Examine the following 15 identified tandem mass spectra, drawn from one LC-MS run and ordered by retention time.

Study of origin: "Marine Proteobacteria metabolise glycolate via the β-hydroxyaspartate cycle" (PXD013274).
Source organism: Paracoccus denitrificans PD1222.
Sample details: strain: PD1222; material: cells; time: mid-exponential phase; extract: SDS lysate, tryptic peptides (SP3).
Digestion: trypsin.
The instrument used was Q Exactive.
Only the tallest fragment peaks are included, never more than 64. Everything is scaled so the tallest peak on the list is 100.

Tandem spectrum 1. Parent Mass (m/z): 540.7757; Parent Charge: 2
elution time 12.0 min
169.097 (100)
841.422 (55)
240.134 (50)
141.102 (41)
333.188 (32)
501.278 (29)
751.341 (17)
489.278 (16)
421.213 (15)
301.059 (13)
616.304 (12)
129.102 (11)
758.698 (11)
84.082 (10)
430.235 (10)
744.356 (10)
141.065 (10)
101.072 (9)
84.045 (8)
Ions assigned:
430.235 y4
501.278 y5 +A
616.304 y6 +D
744.356 y7 +Q
841.422 y8 +P
421.213 y8(2+)
169.097 b2 +PA
240.134 b3 +A
141.102 a2
84.045 imm. Q-NH3
101.072 imm. Q
Potential peptides: {"PAAPQDASPAR": "probable"}
Matched intensity: 74%

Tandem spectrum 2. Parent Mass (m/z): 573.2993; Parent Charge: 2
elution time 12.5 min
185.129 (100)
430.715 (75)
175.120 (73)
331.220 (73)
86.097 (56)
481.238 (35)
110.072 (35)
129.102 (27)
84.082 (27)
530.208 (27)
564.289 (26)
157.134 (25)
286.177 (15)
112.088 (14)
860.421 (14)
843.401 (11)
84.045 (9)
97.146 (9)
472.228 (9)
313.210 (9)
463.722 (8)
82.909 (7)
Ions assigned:
175.120 y1 +R
331.220 y2 +R
860.421 y7
430.715 y7(2+)
481.238 y8(2+) +T
185.129 b2 +LA
286.177 b3 +T
313.210 y2-H2O
843.401 y7-NH3
157.134 a2
564.289 prec-H2O(2+)
530.208 internal PTTDD
86.097 imm. L/I
112.088 imm. R-NH3
Potential peptides: {"LATPTTDDRR": "probable"}
Matched intensity: 81% | From protein: Tryptophan synthase alpha chain (trpA, A1AYV3)

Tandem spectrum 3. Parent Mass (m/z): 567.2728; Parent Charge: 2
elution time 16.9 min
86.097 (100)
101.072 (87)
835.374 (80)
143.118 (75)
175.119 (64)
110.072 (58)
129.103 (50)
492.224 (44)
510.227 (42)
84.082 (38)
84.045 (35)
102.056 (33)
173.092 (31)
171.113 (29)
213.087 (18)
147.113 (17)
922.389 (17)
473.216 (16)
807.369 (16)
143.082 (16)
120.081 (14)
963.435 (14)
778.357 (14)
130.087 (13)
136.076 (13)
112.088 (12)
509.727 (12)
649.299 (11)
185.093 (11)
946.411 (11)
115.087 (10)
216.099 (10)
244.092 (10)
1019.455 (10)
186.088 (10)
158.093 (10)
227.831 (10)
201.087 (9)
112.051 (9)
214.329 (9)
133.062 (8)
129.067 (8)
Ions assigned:
175.119 y1 +R
492.224 y4 +GME
778.357 y7 +SAQ
835.374 y8 +G
963.435 y9 +Q
171.113 b2 +GL
158.093 y1-NH3
946.411 y9-NH3
473.216 y9-H2O(2+)
143.118 a2
186.088 internal QG
216.099 internal GSA
84.045 imm. E-H2O
86.097 imm. L/I
101.072 imm. Q
102.056 imm. E
112.088 imm. R-NH3
Potential peptides: {"GLQGSAQGMER": "secure"}
Matched intensity: 58% | From protein: Uridylate kinase (pyrH, A1B965)

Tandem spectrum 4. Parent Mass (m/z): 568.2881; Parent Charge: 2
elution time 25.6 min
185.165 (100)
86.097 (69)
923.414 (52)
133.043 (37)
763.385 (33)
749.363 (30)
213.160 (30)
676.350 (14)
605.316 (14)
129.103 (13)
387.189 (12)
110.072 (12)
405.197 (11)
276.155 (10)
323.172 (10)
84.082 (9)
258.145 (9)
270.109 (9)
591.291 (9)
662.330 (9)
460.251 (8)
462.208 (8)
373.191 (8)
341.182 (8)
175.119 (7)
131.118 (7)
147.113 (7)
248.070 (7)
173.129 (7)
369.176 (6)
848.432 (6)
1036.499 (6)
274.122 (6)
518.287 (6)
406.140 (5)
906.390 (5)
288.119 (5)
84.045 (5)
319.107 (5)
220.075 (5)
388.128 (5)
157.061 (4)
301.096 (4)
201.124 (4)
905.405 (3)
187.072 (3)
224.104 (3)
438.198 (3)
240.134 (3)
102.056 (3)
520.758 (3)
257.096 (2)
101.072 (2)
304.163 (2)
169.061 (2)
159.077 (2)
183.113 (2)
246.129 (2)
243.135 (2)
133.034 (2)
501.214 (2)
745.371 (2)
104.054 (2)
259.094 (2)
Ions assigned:
147.113 y1 +K
276.155 y2 +E
405.197 y3 +E
518.287 y4 +I
605.316 y5 +S
676.350 y6 +A
763.385 y7 +S
923.414 y8 +C(+57.02)
462.208 y8(2+)
1036.499 y9 +L
213.160 b2 +VL
373.191 b3 +C(+57.02)
129.103 y1-H2O
258.145 y2-H2O
387.189 y3-H2O
745.371 y7-H2O
905.405 y8-H2O
906.390 y8-NH3
185.165 a2
159.077 internal SA
173.129 internal SI-CO
183.113 internal SI-H2O
201.124 internal SI
220.075 internal C(+57.02)S-CO
243.135 internal IE
246.129 internal LC(+57.02)-CO
248.070 internal C(+57.02)S
259.094 internal EE
274.122 internal LC(+57.02)
301.096 internal C(+57.02)SA-H2O
319.107 internal C(+57.02)SA
406.140 internal C(+57.02)SAS
84.045 imm. E-H2O
84.082 imm. K-NH3
86.097 imm. L/I
102.056 imm. E
133.043 imm. C(cam)
Potential peptides: {"VLC(+57.02)SASIEEK": "secure"}
Matched intensity: 76% | From protein: Ribonuclease PH (rph, A1AXY3)
Probably co-isolated: EGTVSAMGVER/2 at m/z 568.27, with y1 175.119, b2 187.072, b3 288.119, y2 304.163, y4 460.251, y5 591.291, y6 662.330, y7 749.363, y8 848.432

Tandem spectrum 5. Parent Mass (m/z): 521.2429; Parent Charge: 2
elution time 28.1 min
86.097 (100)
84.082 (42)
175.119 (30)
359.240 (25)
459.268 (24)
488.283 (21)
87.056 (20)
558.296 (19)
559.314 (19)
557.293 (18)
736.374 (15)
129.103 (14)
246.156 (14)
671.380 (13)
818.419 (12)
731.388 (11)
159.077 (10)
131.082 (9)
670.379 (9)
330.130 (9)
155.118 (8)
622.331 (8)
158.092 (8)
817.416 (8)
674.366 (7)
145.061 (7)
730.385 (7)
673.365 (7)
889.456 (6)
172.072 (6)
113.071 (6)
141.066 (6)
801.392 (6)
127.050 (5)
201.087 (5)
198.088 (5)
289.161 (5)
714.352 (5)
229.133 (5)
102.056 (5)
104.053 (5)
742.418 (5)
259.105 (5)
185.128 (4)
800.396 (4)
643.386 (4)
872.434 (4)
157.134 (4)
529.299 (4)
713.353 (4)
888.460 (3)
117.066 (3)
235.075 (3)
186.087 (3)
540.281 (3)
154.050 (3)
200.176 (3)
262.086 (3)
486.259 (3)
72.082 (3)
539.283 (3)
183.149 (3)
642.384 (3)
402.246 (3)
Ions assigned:
175.119 y1 +R
289.161 y2 +N
402.246 y3 +L
459.268 y4 +G
622.331 y5 +Y
736.374 y6 +N
159.077 b2 +AS
158.092 y1-NH3
141.066 b2-H2O
131.082 a2
86.097 imm. L/I
87.056 imm. N
104.053 imm. M
Potential peptides: {"ASM(+15.99)NYGLNR": "secure"}
Matched intensity: 38% | From protein: Isocitrate dehydrogenase [NADP] (Pden_2961, A1B6A1)

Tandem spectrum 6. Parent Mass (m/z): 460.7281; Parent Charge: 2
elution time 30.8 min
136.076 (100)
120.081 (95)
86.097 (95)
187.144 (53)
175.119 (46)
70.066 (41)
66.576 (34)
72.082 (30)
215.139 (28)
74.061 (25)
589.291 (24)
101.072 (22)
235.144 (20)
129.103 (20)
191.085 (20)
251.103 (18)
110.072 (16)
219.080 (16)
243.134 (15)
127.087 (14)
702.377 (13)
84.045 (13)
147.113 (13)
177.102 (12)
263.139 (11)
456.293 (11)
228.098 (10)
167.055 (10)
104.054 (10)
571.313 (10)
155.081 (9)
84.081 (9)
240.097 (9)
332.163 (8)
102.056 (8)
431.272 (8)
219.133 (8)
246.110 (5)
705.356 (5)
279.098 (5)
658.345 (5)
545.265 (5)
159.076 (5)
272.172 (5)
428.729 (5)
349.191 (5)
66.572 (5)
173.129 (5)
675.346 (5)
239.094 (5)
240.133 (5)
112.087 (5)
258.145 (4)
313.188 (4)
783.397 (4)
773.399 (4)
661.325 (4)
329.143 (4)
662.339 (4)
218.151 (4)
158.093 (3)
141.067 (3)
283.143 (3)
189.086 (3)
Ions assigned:
175.119 y1 +R
589.291 y5
702.377 y6 +I
219.080 b2 +M(+15.99)A
332.163 b3 +I
158.093 y1-NH3
155.081 b2-CH4SO
191.085 a2
428.729 prec-CH4SO(2+)
72.082 imm. V
84.045 imm. E-H2O
86.097 imm. L/I
102.056 imm. E
104.054 imm. M
112.087 imm. R-NH3
Potential peptides: {"M(+15.99)AIEAVDR": "probable"}
Matched intensity: 30% | From protein: 2-methylcitrate dehydratase (Pden_1348, A1B1Q8)

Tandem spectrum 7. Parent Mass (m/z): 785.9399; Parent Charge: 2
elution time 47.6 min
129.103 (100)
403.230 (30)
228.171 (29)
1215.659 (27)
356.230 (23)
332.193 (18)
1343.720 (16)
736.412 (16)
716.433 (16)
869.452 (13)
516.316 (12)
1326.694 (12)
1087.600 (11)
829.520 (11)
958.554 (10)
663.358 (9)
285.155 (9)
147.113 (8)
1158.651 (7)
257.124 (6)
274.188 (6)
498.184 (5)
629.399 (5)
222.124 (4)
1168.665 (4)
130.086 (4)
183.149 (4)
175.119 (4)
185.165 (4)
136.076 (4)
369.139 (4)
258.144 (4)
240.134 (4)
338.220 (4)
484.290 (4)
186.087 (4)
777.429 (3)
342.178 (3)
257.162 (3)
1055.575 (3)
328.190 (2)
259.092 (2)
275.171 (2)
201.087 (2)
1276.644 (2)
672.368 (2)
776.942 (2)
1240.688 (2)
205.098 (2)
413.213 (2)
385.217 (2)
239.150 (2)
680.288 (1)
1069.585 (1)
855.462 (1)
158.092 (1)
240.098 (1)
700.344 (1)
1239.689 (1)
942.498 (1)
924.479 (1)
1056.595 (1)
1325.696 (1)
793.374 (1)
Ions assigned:
147.113 y1 +K
275.171 y2 +Q
332.193 y3 +G
403.230 y4 +A
516.316 y5 +I
629.399 y6 +L
716.433 y7 +S
829.520 y8 +L
958.554 y9 +E
1087.600 y10 +E
1158.651 y11 +A
1215.659 y12 +G
1343.720 y13 +Q
672.368 y13(2+)
736.412 y14(2+) +K
228.171 b2 +VK
356.230 b3 +Q
484.290 b5 +GA
855.462 b8 +EEL
942.498 b9 +S
1055.575 b10 +L
1168.665 b11 +I
1239.689 b12 +A
129.103 y1-H2O
130.086 y1-NH3
257.162 y2-H2O
258.144 y2-NH3
385.217 y4-H2O
1069.585 y10-H2O
1325.696 y13-H2O
1326.694 y13-NH3
663.358 y13-H2O(2+)
338.220 b3-H2O
924.479 b9-H2O
776.942 prec-H2O(2+)
777.429 prec-NH3(2+)
158.092 internal QG-CO
186.087 internal QG
201.087 internal AE
257.124 internal QGA
259.092 internal EE
1240.688 b12 M+1
Potential peptides: {"VKQGAEELSLIAGQK": "probable"}
Matched intensity: 84% | From protein: Large ribosomal subunit protein uL5 (rplE, A1B039)

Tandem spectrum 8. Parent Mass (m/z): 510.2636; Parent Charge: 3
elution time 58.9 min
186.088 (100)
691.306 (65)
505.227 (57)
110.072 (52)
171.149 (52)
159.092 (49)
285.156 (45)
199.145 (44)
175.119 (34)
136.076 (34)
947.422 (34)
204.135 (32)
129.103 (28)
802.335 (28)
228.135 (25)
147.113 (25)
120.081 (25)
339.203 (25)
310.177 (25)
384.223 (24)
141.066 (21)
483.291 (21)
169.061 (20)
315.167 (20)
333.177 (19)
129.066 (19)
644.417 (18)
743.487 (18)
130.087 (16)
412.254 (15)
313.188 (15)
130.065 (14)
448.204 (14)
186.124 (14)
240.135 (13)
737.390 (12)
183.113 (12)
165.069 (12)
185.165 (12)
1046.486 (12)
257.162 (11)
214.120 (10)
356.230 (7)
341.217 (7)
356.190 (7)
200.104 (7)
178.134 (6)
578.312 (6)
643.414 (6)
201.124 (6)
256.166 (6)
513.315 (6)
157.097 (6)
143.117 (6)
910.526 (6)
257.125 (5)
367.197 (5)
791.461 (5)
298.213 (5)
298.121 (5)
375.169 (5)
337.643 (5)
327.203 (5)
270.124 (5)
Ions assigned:
147.113 y1 +K
204.135 y2 +G
333.177 y3 +E
448.204 y4 +D
505.227 y5 +G
691.306 y6 +W
947.422 y9 +GAQ
1046.486 y10 +V
186.088 b2 +AN
285.156 b3 +V
384.223 b4 +V
483.291 b5 +V
129.103 y1-H2O
130.087 y1-NH3
186.124 y2-H2O
315.167 y3-H2O
337.643 y6-NH3(2+)
802.335 y7-NH3
169.061 b2-NH3
367.197 b4-NH3
257.162 a3
356.230 a4
129.066 internal GA
157.097 internal VG
171.149 internal VV-CO
199.145 internal VV
200.104 internal AQ
214.120 internal NV
228.135 internal VGA
256.166 internal VVG
257.125 internal GAQ
298.213 internal VVV
313.188 internal NVV
327.203 internal VVGA
412.254 internal NVVV
159.092 imm. W
Potential peptides: {"ANVVVVGAQWGDEGK": "secure"}
Matched intensity: 68% | From protein: Adenylosuccinate synthetase (purA, A1AZM1)

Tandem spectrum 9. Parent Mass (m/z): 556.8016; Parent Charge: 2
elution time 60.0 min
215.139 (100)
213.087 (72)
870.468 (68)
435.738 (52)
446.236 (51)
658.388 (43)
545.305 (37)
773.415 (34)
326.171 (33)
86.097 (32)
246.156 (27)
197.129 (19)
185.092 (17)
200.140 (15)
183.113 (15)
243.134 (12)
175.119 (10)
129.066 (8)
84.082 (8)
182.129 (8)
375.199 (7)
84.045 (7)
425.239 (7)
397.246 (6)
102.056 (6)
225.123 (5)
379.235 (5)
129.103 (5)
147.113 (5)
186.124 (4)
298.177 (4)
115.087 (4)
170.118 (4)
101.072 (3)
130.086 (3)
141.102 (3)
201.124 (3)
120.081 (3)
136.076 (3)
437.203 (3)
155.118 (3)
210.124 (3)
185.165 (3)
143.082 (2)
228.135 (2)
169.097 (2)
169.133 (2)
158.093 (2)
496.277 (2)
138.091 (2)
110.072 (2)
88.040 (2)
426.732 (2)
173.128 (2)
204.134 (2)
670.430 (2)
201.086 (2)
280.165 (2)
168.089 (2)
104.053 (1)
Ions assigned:
175.119 y1 +R
246.156 y2 +A
375.199 y3 +E
446.236 y4 +A
545.305 y5 +V
658.388 y6 +L
773.415 y7 +D
870.468 y8 +P
435.738 y8(2+)
243.134 b2 +EI
158.093 y1-NH3
426.732 y8-H2O(2+)
225.123 b2-H2O
437.203 b4-H2O
102.056 a1
215.139 a2
185.092 internal PD-CO
201.086 internal AE
213.087 internal PD
326.171 internal IPD
425.239 internal PDLV
496.277 internal PDLVA
84.045 imm. E-H2O
86.097 imm. L/I
88.040 imm. D
Potential peptides: {"EIPDLVAEAR": "secure"}
Matched intensity: 80% | From protein: Large ribosomal subunit protein bL25 (rplY, A1B9E9)

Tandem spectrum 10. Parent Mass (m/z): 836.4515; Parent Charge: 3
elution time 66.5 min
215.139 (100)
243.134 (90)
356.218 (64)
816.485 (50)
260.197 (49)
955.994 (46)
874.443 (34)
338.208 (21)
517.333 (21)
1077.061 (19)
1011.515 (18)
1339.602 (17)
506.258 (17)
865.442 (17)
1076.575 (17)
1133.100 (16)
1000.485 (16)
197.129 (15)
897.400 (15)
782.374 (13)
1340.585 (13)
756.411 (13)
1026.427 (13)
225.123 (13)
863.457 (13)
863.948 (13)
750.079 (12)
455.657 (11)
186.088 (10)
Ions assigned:
260.197 y2 +IK
517.333 y4 +KE
816.485 y7 +AID
863.457 y15(2+)
955.994 y17(2+) +GQ
1076.575 y19(2+) +LQ
1133.100 y20(2+) +L
243.134 b2 +EL
356.218 b3 +L
782.374 b14(2+)
1011.515 y18-NH3(2+)
225.123 b2-H2O
338.208 b3-H2O
215.139 a2
186.088 internal QG
Potential peptides: {"ELLLQGQHASEEDLKAIDKEIK": "probable"}
Matched intensity: 71% | From protein: Pyruvate dehydrogenase E1 component subunit alpha (pdhA, A1B8W4)

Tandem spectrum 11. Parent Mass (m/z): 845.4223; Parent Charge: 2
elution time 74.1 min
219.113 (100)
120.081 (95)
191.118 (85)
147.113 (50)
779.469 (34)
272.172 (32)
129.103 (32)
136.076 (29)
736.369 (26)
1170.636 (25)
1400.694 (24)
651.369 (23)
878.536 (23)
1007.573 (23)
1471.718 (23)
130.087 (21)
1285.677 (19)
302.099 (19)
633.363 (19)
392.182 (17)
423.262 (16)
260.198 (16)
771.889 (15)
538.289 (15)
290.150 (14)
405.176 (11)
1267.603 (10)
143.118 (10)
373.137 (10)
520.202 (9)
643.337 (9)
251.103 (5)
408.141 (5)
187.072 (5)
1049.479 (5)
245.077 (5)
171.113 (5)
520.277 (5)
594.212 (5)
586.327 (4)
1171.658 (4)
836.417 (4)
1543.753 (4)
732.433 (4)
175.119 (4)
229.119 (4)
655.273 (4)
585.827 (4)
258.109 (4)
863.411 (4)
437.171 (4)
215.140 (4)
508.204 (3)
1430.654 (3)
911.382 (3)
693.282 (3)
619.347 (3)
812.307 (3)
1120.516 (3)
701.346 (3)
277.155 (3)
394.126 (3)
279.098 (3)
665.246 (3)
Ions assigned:
147.113 y1 +K
260.198 y2 +L
423.262 y3 +Y
538.289 y4 +D
651.369 y5 +L
779.469 y6 +K
878.536 y7 +V
1007.573 y8 +E
1170.636 y9 +Y
585.827 y9(2+)
1285.677 y10 +D
643.337 y10(2+)
1400.694 y11 +D
1471.718 y12 +A
736.369 y12(2+)
771.889 y13(2+) +A
219.113 b2 +FA
290.150 b3 +A
405.176 b4 +D
520.202 b5 +D
812.307 b7 +YE
911.382 b8 +V
1267.603 b11 +KLD
1430.654 b12 +Y
1543.753 b13 +L
129.103 y1-H2O
130.087 y1-NH3
520.277 y4-H2O
633.363 y5-H2O
665.246 b6-H2O
191.118 a2
836.417 prec-H2O(2+)
187.072 internal AD
229.119 internal EV
251.103 internal DY-CO
258.109 internal AAD
277.155 internal YL
279.098 internal DY
302.099 internal ADD
373.137 internal AADD
392.182 internal YEV
394.126 internal DDY
408.141 internal DYE
120.081 imm. F
136.076 imm. Y
586.327 y9(2+) M+1
Potential peptides: {"FAADDYEVKLDYLK": "secure"}
Matched intensity: 89% | From protein: Periplasmic binding protein (Pden_2980, A1B6B9)

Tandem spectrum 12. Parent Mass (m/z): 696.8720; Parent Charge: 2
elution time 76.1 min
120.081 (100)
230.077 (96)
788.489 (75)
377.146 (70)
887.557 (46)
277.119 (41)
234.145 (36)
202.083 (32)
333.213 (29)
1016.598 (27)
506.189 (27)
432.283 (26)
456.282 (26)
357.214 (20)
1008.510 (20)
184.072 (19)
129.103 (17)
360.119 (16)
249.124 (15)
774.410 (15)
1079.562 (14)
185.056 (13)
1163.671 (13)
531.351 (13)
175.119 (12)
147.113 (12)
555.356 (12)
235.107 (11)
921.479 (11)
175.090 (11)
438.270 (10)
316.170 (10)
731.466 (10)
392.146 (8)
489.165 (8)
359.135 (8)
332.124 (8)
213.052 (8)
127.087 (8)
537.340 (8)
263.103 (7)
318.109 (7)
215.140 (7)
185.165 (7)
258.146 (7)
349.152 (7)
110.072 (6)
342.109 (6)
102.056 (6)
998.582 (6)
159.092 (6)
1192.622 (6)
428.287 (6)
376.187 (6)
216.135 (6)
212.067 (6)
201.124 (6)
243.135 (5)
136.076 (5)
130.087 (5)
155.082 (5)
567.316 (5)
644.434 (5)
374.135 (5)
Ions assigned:
147.113 y1 +K
234.145 y2 +S
333.213 y3 +V
432.283 y4 +V
531.351 y5 +V
644.434 y6 +I
731.466 y7 +S
788.489 y8 +G
887.557 y9 +V
1016.598 y10 +E
1163.671 y11 +F
230.077 b2 +ND
377.146 b3 +F
506.189 b4 +E
129.103 y1-H2O
130.087 y1-NH3
216.135 y2-H2O
998.582 y10-H2O
212.067 b2-H2O
213.052 b2-NH3
359.135 b3-H2O
360.119 b3-NH3
489.165 b4-NH3
202.083 a2
349.152 a3
201.124 internal SI
235.107 internal DF-CO
249.124 internal FE-CO
258.146 internal GSI
263.103 internal DF
277.119 internal FE
357.214 internal VGSI
374.135 internal DFE-H2O
376.187 internal FEV
392.146 internal DFE
102.056 imm. E
120.081 imm. F
Potential peptides: {"NDFEVGSIVVVSK": "secure"}
Matched intensity: 76% | From protein: ErfK/YbiS/YcfS/YnhG family protein (Pden_0522, A1AZE0)

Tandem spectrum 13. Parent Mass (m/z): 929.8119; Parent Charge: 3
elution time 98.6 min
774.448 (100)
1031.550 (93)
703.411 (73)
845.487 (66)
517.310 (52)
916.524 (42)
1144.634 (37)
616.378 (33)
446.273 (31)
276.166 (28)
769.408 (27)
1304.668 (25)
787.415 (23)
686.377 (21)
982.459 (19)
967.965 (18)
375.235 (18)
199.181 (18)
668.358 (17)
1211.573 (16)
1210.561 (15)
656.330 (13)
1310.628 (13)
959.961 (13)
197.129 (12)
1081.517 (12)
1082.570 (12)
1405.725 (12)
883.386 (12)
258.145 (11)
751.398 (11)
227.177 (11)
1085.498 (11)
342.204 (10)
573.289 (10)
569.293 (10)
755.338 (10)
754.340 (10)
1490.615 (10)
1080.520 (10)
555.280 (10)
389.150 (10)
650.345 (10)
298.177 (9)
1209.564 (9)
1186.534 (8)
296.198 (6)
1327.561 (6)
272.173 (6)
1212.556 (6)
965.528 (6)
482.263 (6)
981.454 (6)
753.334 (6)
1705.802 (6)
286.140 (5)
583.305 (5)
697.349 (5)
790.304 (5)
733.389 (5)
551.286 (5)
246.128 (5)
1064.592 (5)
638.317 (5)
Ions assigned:
276.166 y2 +TR
375.235 y3 +V
446.273 y4 +A
517.310 y5 +A
616.378 y6 +V
703.411 y7 +S
774.448 y8 +A
845.487 y9 +A
916.524 y10 +A
1031.550 y11 +D
1144.634 y12 +I
1304.668 y13 +C(+57.02)
1405.725 y14 +T
227.177 b2 +LL
342.204 b3 +D
686.377 b7
787.415 b8 +T
569.293 b6-H2O
668.358 b7-H2O
769.408 b8-H2O
965.528 b10-H2O
1064.592 b11-H2O
199.181 a2
197.129 internal PV
258.145 internal ASV
286.140 internal LDG
296.198 internal PVV
298.177 internal VTP
389.150 internal C(+57.02)ID
482.263 internal PVVAD
Potential peptides: {"LLDGSTVTPVVADNTC(+57.02)IDAAASVAAVTR": "secure"}
Matched intensity: 72% | From protein: Amino acid/amide ABC transporter substrate-binding protein, HAAT family (Pden_3932, A1B904)
Probably co-isolated: GMETEVEVVEGMQFDR/2 at m/z 928.41, with y6 753.334, y8 981.454, y9 1080.520, y10 1209.564

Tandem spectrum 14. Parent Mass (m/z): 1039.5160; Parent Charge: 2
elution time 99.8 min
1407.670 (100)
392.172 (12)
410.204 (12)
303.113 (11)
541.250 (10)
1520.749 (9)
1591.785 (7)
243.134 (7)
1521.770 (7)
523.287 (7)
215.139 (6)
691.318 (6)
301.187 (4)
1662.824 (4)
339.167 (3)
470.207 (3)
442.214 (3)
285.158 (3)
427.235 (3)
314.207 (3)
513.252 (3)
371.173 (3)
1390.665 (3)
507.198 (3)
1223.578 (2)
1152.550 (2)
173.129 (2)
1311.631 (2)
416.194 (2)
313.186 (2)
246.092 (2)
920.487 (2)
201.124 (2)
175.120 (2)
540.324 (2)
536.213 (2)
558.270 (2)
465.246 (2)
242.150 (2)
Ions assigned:
175.120 y1 +R
392.172 y3 +C(+57.02)G
507.198 y4 +D
691.318 y6 +AI
1152.550 y10
1223.578 y11 +A
1407.670 y13 +PS
1520.749 y14 +L
1591.785 y15 +A
1662.824 y16 +A
246.092 b2 +MN
303.113 b3 +G
416.194 b4 +L
558.270 b6 +AA
470.207 b5-NH3
541.250 b6-NH3
242.150 internal GLA
285.158 internal NGL
313.186 internal GLAA
Potential peptides: {"MNGLAALPSATNFVAIDC(+57.02)GR": "secure"}
Matched intensity: 70% | From protein: Aminotransferase (Pden_0652, A1AZS0)

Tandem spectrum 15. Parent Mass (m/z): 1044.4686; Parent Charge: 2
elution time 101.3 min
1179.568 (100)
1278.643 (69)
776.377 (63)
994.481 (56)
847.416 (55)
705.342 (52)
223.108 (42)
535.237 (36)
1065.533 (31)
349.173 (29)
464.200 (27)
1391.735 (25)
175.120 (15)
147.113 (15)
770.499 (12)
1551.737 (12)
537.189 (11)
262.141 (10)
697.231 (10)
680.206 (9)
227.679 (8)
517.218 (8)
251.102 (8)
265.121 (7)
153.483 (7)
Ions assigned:
147.113 y1 +K
262.141 y2 +D
349.173 y3 +S
464.200 y4 +D
535.237 y5 +A
705.342 y7 +GL
776.377 y8 +A
847.416 y9 +A
994.481 y10 +F
1065.533 y11 +A
1179.568 y12 +N
1278.643 y13 +V
1391.735 y14 +L
1551.737 y15 +C(+57.02)
251.102 b2 +SY
537.189 b5 +DGN
697.231 b6 +C(+57.02)
517.218 y5-H2O
680.206 b6-NH3
223.108 a2
Potential peptides: {"SYDGNC(+57.02)LVNAFAAGLADSDK": "secure"}
Matched intensity: 93% | From protein: Phosphoribosylformylglycinamidine synthase subunit PurL (purL, A1B943)